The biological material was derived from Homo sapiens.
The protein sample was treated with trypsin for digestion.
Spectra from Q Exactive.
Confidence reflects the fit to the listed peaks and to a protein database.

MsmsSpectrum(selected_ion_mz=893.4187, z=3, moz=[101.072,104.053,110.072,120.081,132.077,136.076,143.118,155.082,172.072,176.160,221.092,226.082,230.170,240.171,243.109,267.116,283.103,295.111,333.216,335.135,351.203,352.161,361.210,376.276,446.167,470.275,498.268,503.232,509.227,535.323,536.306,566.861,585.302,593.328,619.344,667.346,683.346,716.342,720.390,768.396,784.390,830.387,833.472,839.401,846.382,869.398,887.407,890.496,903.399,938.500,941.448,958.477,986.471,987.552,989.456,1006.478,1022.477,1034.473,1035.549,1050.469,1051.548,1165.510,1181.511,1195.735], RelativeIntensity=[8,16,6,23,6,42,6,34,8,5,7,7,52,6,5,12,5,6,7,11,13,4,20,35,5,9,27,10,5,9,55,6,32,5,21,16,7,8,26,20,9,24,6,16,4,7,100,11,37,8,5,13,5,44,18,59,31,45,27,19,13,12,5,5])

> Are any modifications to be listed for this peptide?
Yes. Modification entry: a TMT 6/10/11-plex tag on the N-terminus, oxidation on M8, carbamidomethylation on C18 and a TMT 6/10/11-plex tag on K19.

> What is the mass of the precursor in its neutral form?
In daltons, 2677.234, from (m/z − 1.00728) × 3.

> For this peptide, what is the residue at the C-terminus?
It is lysine (K).

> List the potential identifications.
1. (tmt)-MHSMNGFM(ox)YGNQPGLTMC(cam)K(tmt) (fairly confident)

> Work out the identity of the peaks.
101.07 imm Q, 104.05 imm M, 110.07 imm H, 120.08 imm F, 136.08 imm Y, 155.08 int(PG), 172.07 int(NG), 221.09 int(YG), 230.17 intact tag, 243.11 int(NQ), 267.12 int(FM(ox)-CO), 295.11 int(FM(ox)), 333.22 a1, 335.14 int(YGN), 361.21 b1, 376.28 y1, 470.28 a2, 498.27 b2, 509.23 b7-NH3^2, 536.31 y2, 585.30 b3, 667.35 y3, 716.34 b4, 768.40 y4, 830.39 b5, 869.40 b6-H2O, 887.41 b6, 938.50 y6, 1006.48 a7, 1034.47 b7, 1035.55 y7, 1181.51 b8